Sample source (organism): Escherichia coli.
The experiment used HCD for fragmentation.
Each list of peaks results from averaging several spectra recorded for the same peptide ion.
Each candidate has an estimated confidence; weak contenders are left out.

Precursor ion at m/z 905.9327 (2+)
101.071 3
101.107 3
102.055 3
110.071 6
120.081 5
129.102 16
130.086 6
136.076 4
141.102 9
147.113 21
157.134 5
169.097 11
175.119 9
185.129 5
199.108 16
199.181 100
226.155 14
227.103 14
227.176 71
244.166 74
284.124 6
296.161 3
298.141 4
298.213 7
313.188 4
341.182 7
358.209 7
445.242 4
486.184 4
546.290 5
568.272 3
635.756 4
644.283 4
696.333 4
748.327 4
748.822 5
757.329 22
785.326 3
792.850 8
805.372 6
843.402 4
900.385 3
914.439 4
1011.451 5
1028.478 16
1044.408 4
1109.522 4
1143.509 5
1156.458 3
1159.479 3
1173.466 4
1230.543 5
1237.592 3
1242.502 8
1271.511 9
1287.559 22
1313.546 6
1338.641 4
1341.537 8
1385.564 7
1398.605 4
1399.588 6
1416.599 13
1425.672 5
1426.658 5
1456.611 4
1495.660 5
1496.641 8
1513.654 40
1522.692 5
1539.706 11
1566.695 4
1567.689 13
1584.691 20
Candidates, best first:
* IIAPEGSDNAFQTSNPK plus a sodium ion in place of a proton (+21.982 Da), site not determined: high
Protein match: Glutamate synthase [NADPH] small chain (gltD, P09832); Protein positions: 422-438; Protein's organism: Escherichia coli
Matched peaks: a2 (199.181), y2 (244.166), b2 (227.176), y14 (1513.654), y14++ (757.329), y12 (1287.559), y1 (147.113), y15 (1584.691), y1-H2O (129.102), int(PE-CO) (199.108), int(PE) (227.103), y2-H2O (226.155), y13 (1416.599), b15 (1567.689), a15 (1539.706), int(AP) (169.097), int(AP-CO) (141.102), y14-NH3 (1496.641), y15++ (792.850), b3 (298.213), y3 (358.209), y3-NH3 (341.182), y1-NH3 (130.086), int(PEG) (284.124), b8 (805.372), y14-NH3++ (748.822), Imm-F (120.081), y11 (1230.543), int(IA-CO) (157.134), int(IA) (185.129), y10 (1143.509), y5 (546.290), y12++ (644.283), y4 (445.242), int(APE) (298.141), y14-H2O++ (748.327), Imm-Q (101.071), Imm-E (102.055), Imm-K (101.107)